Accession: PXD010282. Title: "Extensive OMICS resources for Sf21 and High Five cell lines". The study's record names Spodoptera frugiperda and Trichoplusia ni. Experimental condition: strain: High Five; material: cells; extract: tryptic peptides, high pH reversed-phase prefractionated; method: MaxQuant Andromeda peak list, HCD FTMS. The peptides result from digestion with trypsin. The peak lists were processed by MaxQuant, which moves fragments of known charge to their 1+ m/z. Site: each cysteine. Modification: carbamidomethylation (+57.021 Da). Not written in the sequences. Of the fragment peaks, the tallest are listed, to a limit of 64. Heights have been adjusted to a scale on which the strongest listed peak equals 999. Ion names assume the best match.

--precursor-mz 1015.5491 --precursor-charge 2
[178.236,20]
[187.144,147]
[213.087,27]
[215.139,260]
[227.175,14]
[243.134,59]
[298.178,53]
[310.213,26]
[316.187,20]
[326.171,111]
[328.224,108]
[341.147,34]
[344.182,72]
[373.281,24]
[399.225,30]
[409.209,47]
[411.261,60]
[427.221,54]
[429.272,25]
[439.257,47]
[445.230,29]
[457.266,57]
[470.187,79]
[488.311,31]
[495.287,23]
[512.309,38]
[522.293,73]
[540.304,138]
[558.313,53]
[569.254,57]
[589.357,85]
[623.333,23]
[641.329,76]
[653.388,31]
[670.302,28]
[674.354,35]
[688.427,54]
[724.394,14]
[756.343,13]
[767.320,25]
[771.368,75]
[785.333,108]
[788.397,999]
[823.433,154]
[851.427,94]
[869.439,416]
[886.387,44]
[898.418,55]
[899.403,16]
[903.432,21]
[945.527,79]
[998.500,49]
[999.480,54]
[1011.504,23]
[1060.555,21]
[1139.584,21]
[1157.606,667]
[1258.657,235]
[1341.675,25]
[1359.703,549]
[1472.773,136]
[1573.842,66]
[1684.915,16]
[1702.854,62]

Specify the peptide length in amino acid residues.
It contains 18 residues.

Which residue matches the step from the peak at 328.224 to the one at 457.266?
Taking the difference yields 129.042, in agreement with glutamate (E), residue mass 129.043.

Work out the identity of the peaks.
373.281 y3 +LLK, 488.311 y4 +D, 589.357 y5 +T, 688.427 y6 +V, 945.527 y8 +QE, 1060.555 y9 +D, 1157.606 y10 +P, 1258.657 y11 +T, 1359.703 y12 +T, 1573.842 y14 +TI, 215.139 b2 +TL, 328.224 b3 +L, 457.266 b4 +E, 558.313 b5 +T, 310.213 b3-H2O, 439.257 b4-H2O, 540.304 b5-H2O, 653.388 b6-H2O, 187.144 a2, 429.272 a4, 213.087 int. PD, 227.175 int. LL, 243.134 int. LE, 298.178 int. TIT-H2O, 316.187 int. TIT, 326.171 int. LET-H2O, 341.147 int. PDQ, 344.182 int. LET, 445.230 int. ETIT, 470.187 int. PDQE, 569.254 int. PDQEV, 670.302 int. PDQEVT

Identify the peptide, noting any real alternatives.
{"TLLETITTPDQEVTDLLK": "99%"}

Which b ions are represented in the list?
b2, b3, b4 and b5.

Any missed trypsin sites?
No site was missed.